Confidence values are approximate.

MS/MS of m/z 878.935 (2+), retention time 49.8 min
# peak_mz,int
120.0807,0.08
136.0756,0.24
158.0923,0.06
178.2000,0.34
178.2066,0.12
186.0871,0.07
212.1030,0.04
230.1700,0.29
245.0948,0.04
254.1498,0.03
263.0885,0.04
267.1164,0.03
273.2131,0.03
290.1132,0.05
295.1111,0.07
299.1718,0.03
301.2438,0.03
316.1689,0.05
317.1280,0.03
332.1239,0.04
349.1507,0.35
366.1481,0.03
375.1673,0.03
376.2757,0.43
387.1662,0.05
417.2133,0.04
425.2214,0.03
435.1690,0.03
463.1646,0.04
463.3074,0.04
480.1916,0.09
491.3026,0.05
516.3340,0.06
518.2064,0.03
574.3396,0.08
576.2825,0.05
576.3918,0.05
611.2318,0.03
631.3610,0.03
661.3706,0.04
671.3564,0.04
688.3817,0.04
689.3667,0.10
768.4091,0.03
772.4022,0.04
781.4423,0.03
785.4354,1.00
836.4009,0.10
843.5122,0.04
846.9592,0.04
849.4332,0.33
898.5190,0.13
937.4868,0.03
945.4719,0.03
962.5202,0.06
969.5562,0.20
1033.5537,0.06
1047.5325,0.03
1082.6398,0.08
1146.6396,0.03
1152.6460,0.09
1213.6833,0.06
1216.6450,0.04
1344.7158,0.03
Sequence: NAYMMIALPNM(ox)DK(tmt)
Confidence: fairly high, 95%
Modified residues: oxidation on M11 and a TMT 6/10/11-plex tag on K13
Chemical formula: C73[13C]4H126N17[15N]O22S3
Bond coverage: 9 of 12
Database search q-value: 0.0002
Organism: Mus musculus
Residues whose order the peaks leave open: N1-A2, P9-M11
Ions assigned: imm Y at 136.0756 | a2 at 158.0923 | b2 at 186.0871 | intact tag at 230.1700 | internal MIA at 316.1689 | b3-NH3 at 332.1239 | b3 at 349.1507 | internal AYM at 366.1481 | y1 at 376.2757 | b4-NH3 at 463.1646 | b4 at 480.1916 | y2 at 491.3026 | y3-CH4SO at 574.3396 | b5 at 611.2318 | y4-CH4SO at 688.3817 | y5-CH4SO at 785.4354 | y5 at 849.4332 | y6-CH4SO at 898.5190 | y6 at 962.5202 | y7-CH4SO at 969.5562 | y7 at 1033.5537 | y8-CH4SO at 1082.6398 | y8 at 1146.6396 | y9-CH4SO at 1213.6833 | y10-CH4SO at 1344.7158

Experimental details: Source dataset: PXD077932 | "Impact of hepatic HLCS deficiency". Species of origin: Mus musculus. The proteins underwent trypsin digestion. Acquired on Orbitrap Fusion Lumos with HCD.